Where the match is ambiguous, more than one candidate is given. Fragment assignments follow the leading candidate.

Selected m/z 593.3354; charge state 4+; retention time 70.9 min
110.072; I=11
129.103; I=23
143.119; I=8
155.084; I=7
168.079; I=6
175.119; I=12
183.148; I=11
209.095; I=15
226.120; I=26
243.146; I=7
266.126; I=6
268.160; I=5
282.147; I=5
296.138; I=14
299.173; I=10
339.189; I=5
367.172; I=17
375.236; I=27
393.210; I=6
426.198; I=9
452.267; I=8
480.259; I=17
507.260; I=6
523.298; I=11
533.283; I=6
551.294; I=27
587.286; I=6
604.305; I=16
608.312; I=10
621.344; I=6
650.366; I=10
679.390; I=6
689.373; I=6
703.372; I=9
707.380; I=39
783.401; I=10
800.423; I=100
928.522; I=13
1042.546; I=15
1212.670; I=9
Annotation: 110.072: H immonium, 175.119: y1, 243.146: NK internal, 266.126: GHA internal, 296.138: b3, 299.173: LQG internal, 367.172: b4, 375.236: y3, 426.198: PVND internal, 480.259: b5, 523.298: a6, 533.283: b6-H2O, 551.294: b6, 587.286: y5-NH3, 604.305: y5, 650.366: b7, 679.390: a8, 689.373: b8-H2O, 703.372: y6, 707.380: b8, 783.401: y7-NH3, 800.423: y7, 928.522: y8, 1212.670: y11
First choice: TGHALAVGPILQGLNKPVNDLSR - 0.99
Modified residues: none
Molecular formula: C104H176N32O31
Calculated mass: 2369.3179 Da
Error: -2.3 ppm
Explained intensity: 71%
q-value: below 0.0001
From protein: Phosphate acetyltransferase (pta, P77844)
Location: 285-307
Neutral mass: 2369.312 Da
Residues whose order the peaks leave open: T1-H3, P9-Q12, G13-N15, N19-D20, L21-S22

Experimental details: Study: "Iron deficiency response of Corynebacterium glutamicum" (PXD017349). The analysed material came from Corynebacterium glutamicum ATCC 13032. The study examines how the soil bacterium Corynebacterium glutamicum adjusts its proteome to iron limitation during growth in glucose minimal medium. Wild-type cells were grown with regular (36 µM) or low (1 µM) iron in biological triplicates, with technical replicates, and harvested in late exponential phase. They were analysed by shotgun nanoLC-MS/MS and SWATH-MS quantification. Sample conditions: strain: ATCC 13032; genotype: wild type; material: cells; medium: glucose minimal medium; time: late exponential phase; treatment: regular iron; dose: 36 µM iron. Enzyme used for proteolysis: trypsin. The instrument used was TripleTOF 6600.